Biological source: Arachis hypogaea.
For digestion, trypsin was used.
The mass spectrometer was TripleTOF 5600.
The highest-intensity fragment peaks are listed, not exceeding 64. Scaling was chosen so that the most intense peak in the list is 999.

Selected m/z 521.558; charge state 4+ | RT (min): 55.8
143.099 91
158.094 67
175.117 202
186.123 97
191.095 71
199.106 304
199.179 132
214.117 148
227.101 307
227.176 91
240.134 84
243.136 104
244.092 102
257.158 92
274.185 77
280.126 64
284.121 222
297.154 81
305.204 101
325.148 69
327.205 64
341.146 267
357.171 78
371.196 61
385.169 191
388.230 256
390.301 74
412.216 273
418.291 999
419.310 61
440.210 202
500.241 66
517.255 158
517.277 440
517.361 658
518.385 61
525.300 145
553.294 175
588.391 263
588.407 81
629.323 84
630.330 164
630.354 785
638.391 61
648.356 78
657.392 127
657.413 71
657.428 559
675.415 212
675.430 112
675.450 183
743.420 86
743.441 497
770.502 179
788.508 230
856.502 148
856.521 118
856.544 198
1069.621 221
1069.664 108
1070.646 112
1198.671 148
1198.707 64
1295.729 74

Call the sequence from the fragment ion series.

Taking the precursor at m/z 521.558 with its charge of 4+, we get a neutral mass of 2082.203 Da.

Take water plus a proton (19.018) as the start and read the y series from the C-terminus:
y1 175.117: +156.099 = R
y2 274.185: +99.068 = V
y3 388.230: +114.045 = N
y4 517.277: +129.047 = E
y5 630.354: +113.077 = L/I
y6 743.441: +113.087 = L/I
y7 856.521: +113.080 = L/I
y 1069.621: +213.100 = possibly N + V (order not shown)
y 1198.671: +129.050 = E
y 1295.729: +97.058 = P
Taking the last y ion from MH+ leaves 787.48 = a gap, left open

b fragments, read from the N-terminus, starting with one proton (1.007):
b1 418.291: +417.284 = L/I with the terminal +304.21
b2 517.361: +99.070 = V
b3 588.407: +71.046 = A
b4 675.430: +87.023 = S
b5 788.508: +113.078 = L/I

Partial sequence: [iTRAQ8plex]-LVASLPE<gap 213.100>LLLENVR. L is written for L/I.

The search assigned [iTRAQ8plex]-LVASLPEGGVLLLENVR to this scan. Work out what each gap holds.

213.100 = GGV (calculated 213.111)
The peptide's calculated mass is 2082.236 Da.

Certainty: firm, 99%
Marked peaks: 158.09 is y1-NH3 | 175.12 is y1 | 186.12 is internal NV-CO | 199.11 is internal PE-CO | 199.18 is internal LL-CO | 214.12 is internal NV | 227.10 is internal PE | 227.18 is internal LL | 243.14 is internal LE | 244.09 is internal EN | 257.16 is y2-NH3 | 274.19 is y2 | 284.12 is internal PEG | 327.21 is internal GGVL | 341.15 is internal PEGG | 357.17 is internal LEN | 371.20 is y3-NH3 | 388.23 is y3 | 390.30 is a1 | 418.29 is b1 | 440.21 is internal PEGGV | 500.24 is y4-NH3 | 517.28 is y4 | 517.36 is b2 | 553.29 is internal PEGGVL | 588.41 is b3 | 630.35 is y5 | 648.36 is y12^2 | 657.43 is b4-H2O | 675.43 is b4 | 743.44 is y6 | 770.50 is b5-H2O | 788.51 is b5 | 856.52 is y7 | 1069.62 is y10 | 1198.67 is y11 | 1295.73 is y12